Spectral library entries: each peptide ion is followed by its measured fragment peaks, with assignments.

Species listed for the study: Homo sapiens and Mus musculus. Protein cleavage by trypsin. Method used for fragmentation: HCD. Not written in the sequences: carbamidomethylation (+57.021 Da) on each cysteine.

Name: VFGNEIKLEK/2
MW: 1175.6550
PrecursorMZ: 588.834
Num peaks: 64
110.071 19
115.087 19
120.081 83 immonium F
129.066 7
129.102 29 y1-H2O
130.086 22 y1-NH3
133.043 4
136.075 15
143.081 13
147.113 37 y1
172.072 4 int. GN
175.118 6
177.103 5 int. FG-CO
197.128 6
203.103 8
205.097 6 int. FG
209.103 4
215.139 6
219.149 80 a2
231.097 17
246.181 9
247.144 21 b2
251.102 5
258.146 4 y2-H2O
276.156 7 y2
301.114 9 int. GNE
304.166 4 b3
317.220 4
320.173 8
389.239 7 y3
408.229 7
414.198 6 int. GNEI
437.256 4 y7++
448.184 4 int. FGNE
465.767 17 y8++
467.238 10
517.332 15 y4
527.357 4
530.786 5 y9-NH3++
539.301 53 y9++
569.331 5
570.270 5
579.283 5
582.265 9
630.418 12 y5
639.288 9
655.377 10
697.327 5
720.392 5
759.463 7 y6
768.362 6
784.421 11
802.442 6
815.446 16
835.423 5
843.367 5
873.512 12 y7
913.498 10 y8-NH3
930.525 100 y8
946.482 5
1030.552 4 b9
1034.469 20
1060.563 5 y9-NH3
1077.591 28 y9
Confidence: secure, 99%

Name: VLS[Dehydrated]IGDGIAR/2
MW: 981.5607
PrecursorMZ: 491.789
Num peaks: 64
110.071 4
120.081 100
126.091 2
129.102 22
130.086 5
136.075 6
147.112 11
155.082 2
155.118 28
165.102 30
169.098 2
173.129 4
175.119 11 y1
183.112 8
185.164 15 a2
186.088 7
187.145 4
197.092 3
197.129 3
200.139 4
201.123 3
211.108 3
213.159 10 b2
221.129 2
226.119 4
228.133 3
240.133 6 int. S[Dehydrated]IG
242.081 4
244.131 3
246.156 4 y2
259.108 7
261.156 14
268.201 9
276.133 14
282.182 5 b3
297.116 3
299.171 7
367.270 17
371.713 2
382.209 5
385.714 4 y8++
391.200 3
408.225 14
410.207 3
416.260 24 y4
442.253 16 y9++
449.243 10
521.309 3
531.283 11 y5
570.303 5 y6-H2O
588.309 66 y6
635.349 4
689.365 2
701.392 7 y7
706.387 27
752.389 3
756.420 4
768.410 3
770.417 18 y8
771.408 3
798.410 53
817.422 13
834.450 4
883.498 23 y9
Confidence: probable, 90%

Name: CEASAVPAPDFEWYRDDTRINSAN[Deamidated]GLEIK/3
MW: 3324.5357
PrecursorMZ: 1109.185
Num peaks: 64
123.284 2
129.102 3 y1-H2O
133.043 4 a1
147.113 3 y1
150.522 2
150.564 3
150.578 3
199.072 2
260.198 5 y2
262.085 5 a2
290.079 13 b2
361.117 15 b3
430.139 5 b4-H2O
448.150 3 b4
491.190 2 a5
501.173 8 b5-H2O
519.185 8 b5
559.344 8 y5
590.260 4 a6
600.244 4 b6-H2O
618.259 6 b6
658.867 9 y12++
674.375 2 y6
803.658 3
803.905 2
804.404 2
903.440 5
1017.513 2 y17-H2O++
1075.489 16
1075.973 7
1090.537 2
1097.509 3
1103.509 5 precursor-NH3+++
1125.017 3
1155.583 2
1164.571 8 y19++
1225.068 3
1270.607 6 y21++
1271.070 2
1281.602 3
1282.076 3 b22-H2O++
1290.604 3
1306.129 3 y22++
1316.717 5 y12
1317.742 2
1345.650 11 y23-H2O++
1346.611 4
1353.682 2
1354.313 3
1354.652 100 y23++
1376.071 2
1384.102 4 b24++
1392.585 5
1393.571 2
1395.673 2 y24-NH3++
1404.179 13 y24++
1405.134 2
1431.764 2 y13
1439.701 8 y25++
1483.224 8 y26++
1518.739 9 y27++
1519.696 3
1533.688 6 b27++
1590.702 3
Confidence: secure, 98%